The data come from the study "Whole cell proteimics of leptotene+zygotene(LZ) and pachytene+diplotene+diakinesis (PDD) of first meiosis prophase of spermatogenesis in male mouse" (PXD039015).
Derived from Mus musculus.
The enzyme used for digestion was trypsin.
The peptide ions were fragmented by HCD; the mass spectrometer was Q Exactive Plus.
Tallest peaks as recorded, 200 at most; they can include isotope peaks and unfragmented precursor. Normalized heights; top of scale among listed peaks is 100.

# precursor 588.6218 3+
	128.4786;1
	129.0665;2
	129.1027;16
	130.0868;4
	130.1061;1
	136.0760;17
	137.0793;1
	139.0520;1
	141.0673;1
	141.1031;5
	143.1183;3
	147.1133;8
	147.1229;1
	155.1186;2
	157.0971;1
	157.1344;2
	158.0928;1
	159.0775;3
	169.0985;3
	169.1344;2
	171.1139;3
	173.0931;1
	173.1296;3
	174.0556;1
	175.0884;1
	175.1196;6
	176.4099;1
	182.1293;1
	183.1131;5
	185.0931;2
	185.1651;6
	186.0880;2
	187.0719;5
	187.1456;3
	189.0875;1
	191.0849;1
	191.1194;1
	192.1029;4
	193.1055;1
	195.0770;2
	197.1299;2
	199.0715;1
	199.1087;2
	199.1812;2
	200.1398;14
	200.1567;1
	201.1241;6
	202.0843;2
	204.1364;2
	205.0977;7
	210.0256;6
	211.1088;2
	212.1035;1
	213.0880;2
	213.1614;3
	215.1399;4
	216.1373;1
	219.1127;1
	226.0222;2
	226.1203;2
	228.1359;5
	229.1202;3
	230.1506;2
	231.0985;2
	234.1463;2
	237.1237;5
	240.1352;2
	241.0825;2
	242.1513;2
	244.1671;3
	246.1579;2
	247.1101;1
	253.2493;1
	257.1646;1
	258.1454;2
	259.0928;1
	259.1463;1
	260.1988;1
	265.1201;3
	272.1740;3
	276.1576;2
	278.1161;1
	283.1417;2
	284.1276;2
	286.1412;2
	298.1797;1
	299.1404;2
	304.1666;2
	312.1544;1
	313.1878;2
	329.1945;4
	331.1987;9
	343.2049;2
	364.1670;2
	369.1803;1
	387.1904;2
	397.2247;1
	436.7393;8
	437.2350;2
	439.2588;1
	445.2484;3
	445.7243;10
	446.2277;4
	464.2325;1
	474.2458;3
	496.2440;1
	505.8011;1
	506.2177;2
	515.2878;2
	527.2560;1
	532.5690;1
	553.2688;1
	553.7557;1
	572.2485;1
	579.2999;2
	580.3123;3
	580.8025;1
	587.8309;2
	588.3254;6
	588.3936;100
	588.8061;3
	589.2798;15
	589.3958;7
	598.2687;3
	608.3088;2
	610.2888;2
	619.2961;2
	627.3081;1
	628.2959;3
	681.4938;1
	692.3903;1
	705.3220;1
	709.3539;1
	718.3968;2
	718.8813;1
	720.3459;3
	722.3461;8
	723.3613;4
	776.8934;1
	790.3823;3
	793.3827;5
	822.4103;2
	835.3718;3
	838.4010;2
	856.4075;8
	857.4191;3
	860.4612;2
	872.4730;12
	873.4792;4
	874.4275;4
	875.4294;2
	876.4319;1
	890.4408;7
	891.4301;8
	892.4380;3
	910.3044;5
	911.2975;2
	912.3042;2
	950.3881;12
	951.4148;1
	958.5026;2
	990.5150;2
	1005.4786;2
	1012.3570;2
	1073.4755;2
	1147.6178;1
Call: EETKGTLDPANYNPSK (0.99)
Chemical formula: C75H118N20O29
Monoisotopic mass: 1762.8374 Da
Precursor mass error: +3.5 ppm
Matched intensity: 23%
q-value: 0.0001
Protein match: DNA ligase 1 (Lig1, P37913)
Organism: Mus musculus
Measured neutral mass: 1762.844 Da
Order taken from the database: T3-L7
Fragment annotation: 147.1133 [y1], 234.1463 [y2], 331.1987 [y3], 445.2484 [y4], 608.3088 [y5], 722.3461 [y6], 793.3827 [y7], 890.4408 [y8], 445.7243 [y8²⁺], 1005.4786 [y9], 259.0928 [b2], 874.4275 [b8], 129.1027 [y1-H2O], 130.0868 [y1-NH3], 216.1373 [y2-H2O], 313.1878 [y3-H2O], 157.0971 [y3-H2O²⁺], 705.3220 [y6-NH3], 241.0825 [b2-H2O], 527.2560 [b5-H2O], 628.2959 [b6-H2O], 856.4075 [b8-H2O], 231.0985 [a2], 283.1417 [int PAN], 284.1276 [int DPA], 387.1904 [int GTLD], 136.0760 [immonium Y], 130.1061 [y1-H2O M+1], 137.0793 [immonium Y M+1], 446.2277 [y8²⁺ M+1], 875.4294 [b8 M+1], 876.4319 [b8 M+2]